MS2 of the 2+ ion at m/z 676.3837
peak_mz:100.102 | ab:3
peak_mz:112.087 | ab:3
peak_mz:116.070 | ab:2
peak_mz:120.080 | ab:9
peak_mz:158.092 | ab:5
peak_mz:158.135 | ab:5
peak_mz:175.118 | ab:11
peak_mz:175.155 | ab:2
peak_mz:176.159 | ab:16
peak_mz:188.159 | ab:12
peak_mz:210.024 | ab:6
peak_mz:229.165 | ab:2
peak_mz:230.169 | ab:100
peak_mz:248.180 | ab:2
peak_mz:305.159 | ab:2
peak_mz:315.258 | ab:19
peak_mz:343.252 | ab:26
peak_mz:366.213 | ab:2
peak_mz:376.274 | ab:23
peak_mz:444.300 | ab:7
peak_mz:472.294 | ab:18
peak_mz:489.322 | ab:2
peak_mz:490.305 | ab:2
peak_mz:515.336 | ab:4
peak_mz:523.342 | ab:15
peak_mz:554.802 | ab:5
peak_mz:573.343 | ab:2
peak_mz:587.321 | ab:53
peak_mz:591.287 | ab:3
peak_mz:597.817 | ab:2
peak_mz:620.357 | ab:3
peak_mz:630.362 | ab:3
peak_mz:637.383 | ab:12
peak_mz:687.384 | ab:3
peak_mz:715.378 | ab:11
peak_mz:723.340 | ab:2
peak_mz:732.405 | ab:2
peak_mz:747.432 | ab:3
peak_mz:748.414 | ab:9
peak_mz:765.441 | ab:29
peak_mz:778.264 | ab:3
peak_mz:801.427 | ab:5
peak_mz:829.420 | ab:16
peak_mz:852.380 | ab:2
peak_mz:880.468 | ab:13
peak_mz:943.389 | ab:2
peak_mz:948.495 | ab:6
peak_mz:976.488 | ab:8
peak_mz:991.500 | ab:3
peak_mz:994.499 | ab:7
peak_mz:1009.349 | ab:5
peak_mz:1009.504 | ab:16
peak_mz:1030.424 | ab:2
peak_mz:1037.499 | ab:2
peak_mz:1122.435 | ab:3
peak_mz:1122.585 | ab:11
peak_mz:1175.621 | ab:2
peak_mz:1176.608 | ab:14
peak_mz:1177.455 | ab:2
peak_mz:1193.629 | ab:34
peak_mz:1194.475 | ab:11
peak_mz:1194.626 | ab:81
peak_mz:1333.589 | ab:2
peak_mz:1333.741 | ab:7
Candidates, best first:
- (tmt)-LEDQNFK(tmt) (0.99)
Modifications: a TMT 6/10/11-plex tag on the N-terminus and a TMT 6/10/11-plex tag on K7 | Explained intensity: 59% | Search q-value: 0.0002
Ion assignments:
120.080 → immonium F
230.169 → whole tag
315.258 → a1
343.252 → b1
376.274 → y1
444.300 → a2
472.294 → b2
523.342 → y2
587.321 → b3
620.357 → y3-NH3
637.383 → y3
687.384 → a4
715.378 → b4
747.432 → y4-H2O
748.414 → y4-NH3
765.441 → y4
801.427 → a5
829.420 → b5
880.468 → y5
948.495 → a6
976.488 → b6
991.500 → y6-H2O
1009.504 → y6

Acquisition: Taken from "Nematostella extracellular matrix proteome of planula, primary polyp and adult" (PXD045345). The analysed material came from Nematostella vectensis. Conditions of this sample: material: decellularized mesoglea (extracellular matrix). The digest was prepared with trypsin. MS used: Q Exactive.